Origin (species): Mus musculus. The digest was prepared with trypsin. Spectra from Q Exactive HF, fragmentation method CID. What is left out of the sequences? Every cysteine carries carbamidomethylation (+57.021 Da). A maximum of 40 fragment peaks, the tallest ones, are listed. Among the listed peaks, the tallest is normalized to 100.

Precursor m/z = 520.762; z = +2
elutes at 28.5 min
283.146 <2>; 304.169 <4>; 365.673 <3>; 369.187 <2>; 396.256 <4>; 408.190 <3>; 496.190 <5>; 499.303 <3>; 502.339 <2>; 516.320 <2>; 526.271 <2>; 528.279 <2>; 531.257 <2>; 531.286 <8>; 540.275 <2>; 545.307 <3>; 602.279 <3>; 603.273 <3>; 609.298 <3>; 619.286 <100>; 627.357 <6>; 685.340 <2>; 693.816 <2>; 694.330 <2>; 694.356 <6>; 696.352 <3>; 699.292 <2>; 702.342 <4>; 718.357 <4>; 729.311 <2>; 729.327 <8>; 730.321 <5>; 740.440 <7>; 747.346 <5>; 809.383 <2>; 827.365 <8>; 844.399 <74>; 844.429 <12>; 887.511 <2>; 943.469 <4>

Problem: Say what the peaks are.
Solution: {"619.29": "y5", "844.40": "y7", "729.33": "y6-H2O", "827.37": "y7-NH3", "730.32": "y6-NH3", "747.35": "y6", "943.47": "y8", "408.19": "y3"}

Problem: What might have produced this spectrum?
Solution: PVPQPNTCK
Confidence in the match: 0.99

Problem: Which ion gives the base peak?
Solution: Identity of m/z 619.286: y5 - the last 5 residues (PNTCK), charge 1+.

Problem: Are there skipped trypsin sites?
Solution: Missed cleavages: none.

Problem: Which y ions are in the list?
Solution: y3, y5, y6, y7 and y8.

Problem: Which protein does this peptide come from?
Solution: Fibulin-2 (Fbln2, P37889), residues 666 to 674.